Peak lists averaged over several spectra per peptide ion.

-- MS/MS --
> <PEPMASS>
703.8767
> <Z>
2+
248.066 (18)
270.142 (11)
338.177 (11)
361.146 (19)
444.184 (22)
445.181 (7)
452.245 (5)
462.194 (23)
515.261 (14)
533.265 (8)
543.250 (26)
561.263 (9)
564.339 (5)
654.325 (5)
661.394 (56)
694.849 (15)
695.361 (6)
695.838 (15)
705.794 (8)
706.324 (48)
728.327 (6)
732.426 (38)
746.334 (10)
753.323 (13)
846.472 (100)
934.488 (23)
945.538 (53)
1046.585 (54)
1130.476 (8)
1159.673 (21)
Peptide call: SC(+57.02)LTVNAPLLYR
How sure: near certain, 99%
Monoisotopic mass: 1405.7388 Da
Explained intensity: 77%
Backbone bonds with an ion: 8 of 11
Protein: Riboflavin biosynthesis protein PYRR, chloroplastic (PYRR, K7WIZ6)
Location: 198-209
Residues whose order the peaks leave open: S1-C2, Y11-R12
Annotation:
  248.066 b2
  338.177 y2
  361.146 b3
  444.184 b4-H2O
  445.181 b4-H2O M+1
  462.194 b4
  533.265 a5
  543.250 b5-H2O
  561.263 b5
  564.339 y4
  661.394 y5
  694.849 precursor-H2O 2+
  695.361 precursor-NH3 2+
  728.327 b7-H2O
  732.426 y6
  746.334 b7
  846.472 y7
  945.538 y8
  1046.585 y9
  1159.673 y10

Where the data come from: The sample was obtained from Zea mays. MS2 fragmentation method: CID.